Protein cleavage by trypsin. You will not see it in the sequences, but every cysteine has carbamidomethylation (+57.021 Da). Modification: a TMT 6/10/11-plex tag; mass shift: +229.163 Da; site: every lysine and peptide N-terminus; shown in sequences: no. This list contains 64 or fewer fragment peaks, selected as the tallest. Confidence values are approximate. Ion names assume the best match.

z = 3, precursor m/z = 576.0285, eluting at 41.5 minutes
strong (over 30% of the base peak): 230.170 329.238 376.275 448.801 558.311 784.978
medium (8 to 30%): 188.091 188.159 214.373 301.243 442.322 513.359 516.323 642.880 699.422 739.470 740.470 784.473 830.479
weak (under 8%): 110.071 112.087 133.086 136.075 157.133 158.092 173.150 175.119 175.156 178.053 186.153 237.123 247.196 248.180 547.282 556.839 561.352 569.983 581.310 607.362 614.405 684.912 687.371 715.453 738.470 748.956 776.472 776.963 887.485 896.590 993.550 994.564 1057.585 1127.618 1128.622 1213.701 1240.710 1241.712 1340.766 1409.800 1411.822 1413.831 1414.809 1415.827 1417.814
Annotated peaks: 376.275 y1 +K, 896.590 y3 +YK, 448.801 y3^2, 556.839 y5^2 +TD, 607.362 y6^2 +T, 642.880 y7^2 +A, 699.422 y8^2 +L, 329.238 b1 +V, 442.322 b2 +L, 513.359 b3 +A, 614.405 b4 +T, 715.453 b5 +T, 830.479 b6 +D, 993.550 b7 +Y, 301.243 a1, 136.075 imm. Y, 230.170 intact tag
Ranking:
1) VLATTDYKK	99%
Molecular formula: C71[13C]12H139N14[15N]3O21 | Precursor error: -0.5 ppm | Cleavages seen: 8 of 8 | Precursor neutral mass: 1725.064 Da